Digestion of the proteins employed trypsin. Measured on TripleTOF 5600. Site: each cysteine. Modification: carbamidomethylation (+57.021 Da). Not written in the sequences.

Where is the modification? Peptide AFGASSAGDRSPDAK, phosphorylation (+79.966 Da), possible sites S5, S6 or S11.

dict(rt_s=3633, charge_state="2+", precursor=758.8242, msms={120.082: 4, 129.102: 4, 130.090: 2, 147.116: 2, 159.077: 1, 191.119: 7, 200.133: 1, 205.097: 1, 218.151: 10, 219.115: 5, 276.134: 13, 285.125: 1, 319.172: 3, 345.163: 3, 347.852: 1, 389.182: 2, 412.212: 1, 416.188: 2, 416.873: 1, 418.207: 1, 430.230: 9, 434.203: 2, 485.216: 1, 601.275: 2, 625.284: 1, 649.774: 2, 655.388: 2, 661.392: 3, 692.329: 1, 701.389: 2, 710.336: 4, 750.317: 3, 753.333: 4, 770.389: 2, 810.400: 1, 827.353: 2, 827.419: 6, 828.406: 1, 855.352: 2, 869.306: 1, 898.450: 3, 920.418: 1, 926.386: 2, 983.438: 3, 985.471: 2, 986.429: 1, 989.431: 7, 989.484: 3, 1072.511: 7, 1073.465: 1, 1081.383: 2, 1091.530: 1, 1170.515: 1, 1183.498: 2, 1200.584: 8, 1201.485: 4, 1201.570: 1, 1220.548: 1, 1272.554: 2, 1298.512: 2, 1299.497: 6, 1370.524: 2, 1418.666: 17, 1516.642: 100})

The site turns out to be S11: AFGASSAGDRS(ph)PDAK. Placement on S11 fits y6 at 753.333 and b10 at 920.418; placement on S6 does not. There is a fit between b5 at 434.203, y6 at 753.333 and b10 at 920.418 and S11, and none between b5 at 434.203, y6 at 753.333 and b10 at 920.418 and S5.

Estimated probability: 0.99
Ions assigned: 218.151 -> y2, 430.230 -> y4, 753.333 -> y6, 1298.512 -> y13, 649.774 -> y13²⁺, 219.115 -> b2, 276.134 -> b3, 434.203 -> b5, 920.418 -> b10, 1299.497 -> b13, 1370.524 -> b14, 129.102 -> y1-H2O, 412.212 -> y4-H2O, 770.389 -> y7-H3PO4, 898.450 -> y9-H3PO4, 985.471 -> y10-H3PO4, 1072.511 -> y11-H3PO4, 1200.584 -> y13-H3PO4, 416.188 -> b5-H2O, 989.431 -> b11-H3PO4, 601.275 -> b13-H3PO4²⁺, 1272.554 -> b14-H3PO4, 191.119 -> a2, 750.317 -> parent-NH3²⁺, 1516.642 -> parent, 120.082 -> F immonium